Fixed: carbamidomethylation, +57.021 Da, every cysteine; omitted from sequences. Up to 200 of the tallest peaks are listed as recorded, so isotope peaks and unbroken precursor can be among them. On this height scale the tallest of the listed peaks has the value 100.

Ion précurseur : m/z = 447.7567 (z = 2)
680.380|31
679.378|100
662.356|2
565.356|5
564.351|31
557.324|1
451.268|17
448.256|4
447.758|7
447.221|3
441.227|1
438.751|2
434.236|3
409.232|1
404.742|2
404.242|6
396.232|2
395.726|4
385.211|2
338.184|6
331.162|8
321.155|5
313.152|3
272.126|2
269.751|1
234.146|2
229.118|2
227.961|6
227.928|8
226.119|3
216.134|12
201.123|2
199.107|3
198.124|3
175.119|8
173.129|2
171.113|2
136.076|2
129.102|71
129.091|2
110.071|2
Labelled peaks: 175.119 y1 +R; 338.184 y2 +Y; 451.268 y3 +L; 564.351 y4 +I; 679.378 y5 +D; 404.242 y6++ +K; 216.134 b2 +SK; 331.162 b3 +D; 557.324 b5 +IL; 321.155 y2-NH3; 434.236 y3-NH3; 662.356 y5-NH3; 395.726 y6-NH3++; 198.124 b2-H2O; 199.107 b2-NH3; 313.152 b3-H2O; 438.751 precursor-H2O++; 447.758 precursor++; 201.123 internal DI-CO; 229.118 internal DI; 136.076 immonium Y; 404.742 y6++ 13C; 448.256 precursor++ 13C; 565.356 y4 13C; 680.380 y5 13C
Top hit: SKDILYR (firm)
Bond coverage: 6 of 6
Protein: medium-chain acyl-CoA ligase (ACSM2A, A0A0P6J0N2)
Position in protein: 142-148
Observed mass: 893.499 Da

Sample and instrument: The study's record names Mus musculus and Heterocephalus glaber. Experimental condition: extract: in-gel tryptic digest. Enzymatic digestion was performed using trypsin. Data were collected with HCD fragmentation on Orbitrap Exploris 480.